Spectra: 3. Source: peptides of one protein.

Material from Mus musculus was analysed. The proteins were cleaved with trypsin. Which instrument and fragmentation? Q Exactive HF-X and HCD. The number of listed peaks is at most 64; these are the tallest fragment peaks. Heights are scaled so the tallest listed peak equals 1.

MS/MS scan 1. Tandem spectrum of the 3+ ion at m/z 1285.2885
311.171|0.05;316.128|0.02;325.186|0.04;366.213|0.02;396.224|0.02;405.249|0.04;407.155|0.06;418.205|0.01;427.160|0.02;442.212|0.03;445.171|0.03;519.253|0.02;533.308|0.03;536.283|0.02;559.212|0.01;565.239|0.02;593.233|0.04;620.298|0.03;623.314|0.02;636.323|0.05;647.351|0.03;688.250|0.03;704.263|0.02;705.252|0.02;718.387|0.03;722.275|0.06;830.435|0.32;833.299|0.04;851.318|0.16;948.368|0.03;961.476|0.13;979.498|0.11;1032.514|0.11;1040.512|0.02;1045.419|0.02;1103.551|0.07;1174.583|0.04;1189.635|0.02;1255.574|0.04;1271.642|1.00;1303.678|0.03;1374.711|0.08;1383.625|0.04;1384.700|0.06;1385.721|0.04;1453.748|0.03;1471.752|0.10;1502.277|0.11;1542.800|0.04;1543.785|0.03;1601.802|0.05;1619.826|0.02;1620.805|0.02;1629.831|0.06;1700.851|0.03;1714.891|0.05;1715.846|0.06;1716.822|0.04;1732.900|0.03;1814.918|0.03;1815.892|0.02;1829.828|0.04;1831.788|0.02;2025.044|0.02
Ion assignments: y(13) at 1271.642; y(8) at 830.435; b(6) at 851.318; y(9) at 961.476; y(10) at 1032.514; y(31)++ at 1502.277; y(15) at 1471.752; y(11) at 1103.551; y(34)-NH3++ at 1715.846; b(3) at 407.155; y(14) at 1384.700; b(5) at 722.275; y(17) at 1629.831; y(13)++ at 636.323; int. PAAA at 311.171; int. PPPL at 405.249; b(10) at 1255.574; b(16) at 1829.828; b(12) at 1383.625; b(6)-H2O at 833.299; y(16) at 1542.800; b(4) at 593.233; y(12) at 1174.583; int. NPL at 325.186; y(6) at 620.298; int. WEE at 445.171; int. PAAAM at 442.212; y(18) at 1700.851; y(30)++ at 1453.748; int. PPPLGA at 533.308; y(19) at 1814.918; b(7) at 948.368; b(8) at 1045.419; y(21) at 2025.044; y(5) at 519.253; b(5)-H2O at 704.263; a(4) at 565.239; int. WE at 316.128; int. WEE-H2O at 427.160; b(5)-NH3 at 705.252; int. PLNA at 396.224; y(4) at 418.205; int. DQWE at 559.212
First choice: YDQWEEPPPLGANAFNPLNASASLPAAAMPITTADGR
Conf.: almost certain
Runners-up: none in contention

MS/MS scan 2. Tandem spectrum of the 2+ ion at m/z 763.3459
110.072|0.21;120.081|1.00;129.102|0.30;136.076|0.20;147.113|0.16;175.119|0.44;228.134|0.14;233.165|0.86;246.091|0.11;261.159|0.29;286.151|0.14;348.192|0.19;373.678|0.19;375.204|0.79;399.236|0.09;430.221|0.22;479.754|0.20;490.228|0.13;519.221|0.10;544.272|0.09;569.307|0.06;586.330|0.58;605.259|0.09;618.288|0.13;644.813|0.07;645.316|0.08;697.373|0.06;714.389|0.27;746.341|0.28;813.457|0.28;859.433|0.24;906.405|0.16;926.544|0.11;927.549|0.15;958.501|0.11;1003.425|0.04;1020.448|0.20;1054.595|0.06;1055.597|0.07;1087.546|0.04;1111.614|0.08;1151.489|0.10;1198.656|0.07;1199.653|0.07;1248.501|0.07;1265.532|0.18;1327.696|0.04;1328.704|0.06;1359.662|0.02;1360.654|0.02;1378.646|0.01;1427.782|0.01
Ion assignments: immonium F at 120.081; a(2) at 233.165; b(3) at 375.204; y(1)-H2O at 129.102; b(2) at 261.159; y(9) at 1020.448; y(11) at 1265.532; y(8) at 906.405; y(1) at 147.113; int. IN at 228.134; y(4) at 490.228; int. NM at 246.091; b(10) at 1151.489; y(5) at 605.259; y(11)-NH3 at 1248.501; y(9)-NH3 at 1003.425
First choice: FINMNGLMDDPMK
Conf.: almost certain
Runners-up: none in contention

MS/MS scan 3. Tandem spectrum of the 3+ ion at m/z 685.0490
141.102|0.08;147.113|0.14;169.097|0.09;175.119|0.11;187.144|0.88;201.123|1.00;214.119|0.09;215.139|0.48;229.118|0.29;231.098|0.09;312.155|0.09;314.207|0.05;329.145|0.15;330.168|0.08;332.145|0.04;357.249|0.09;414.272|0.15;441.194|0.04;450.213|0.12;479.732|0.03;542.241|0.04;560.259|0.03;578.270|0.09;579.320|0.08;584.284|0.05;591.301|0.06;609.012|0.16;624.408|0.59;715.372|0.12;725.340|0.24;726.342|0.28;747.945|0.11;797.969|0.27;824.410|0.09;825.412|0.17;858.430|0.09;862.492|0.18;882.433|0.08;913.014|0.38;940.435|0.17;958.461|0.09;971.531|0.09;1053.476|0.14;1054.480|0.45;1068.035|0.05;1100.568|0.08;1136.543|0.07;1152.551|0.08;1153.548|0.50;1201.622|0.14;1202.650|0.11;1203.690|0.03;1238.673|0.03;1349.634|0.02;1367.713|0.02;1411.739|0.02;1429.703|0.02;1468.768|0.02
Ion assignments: a(2) at 201.123; y(6) at 624.408; y(16)++ at 913.014; b(2) at 229.118; y(14)++ at 797.969; y(15)++ at 862.492; y(16)+++ at 609.012; y(4) at 414.272; b(10) at 1201.622; y(1) at 147.113; b(12)++ at 715.372; b(3)-H2O at 312.155; y(3) at 357.249; b(3) at 330.168; b(5)-H2O at 542.241; int. TET at 332.145; b(4)-H2O at 441.194; b(5) at 560.259
First choice: DLTETYKPRPLDPLGPLK
Conf.: almost certain
Runners-up: none in contention
Probably co-isolated: TIVNDVFQGSMR, charge 2, m/z 683.84; its peaks: y(1) at 175.119; b(2) at 215.139; b(3) at 314.207; y(4) at 450.213; y(5) at 578.270; y(6) at 725.340; y(7) at 824.410; y(9) at 1053.476; y(10) at 1152.551

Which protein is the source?
Nuclear receptor corepressor 2 (Ncor2, Q9WU42).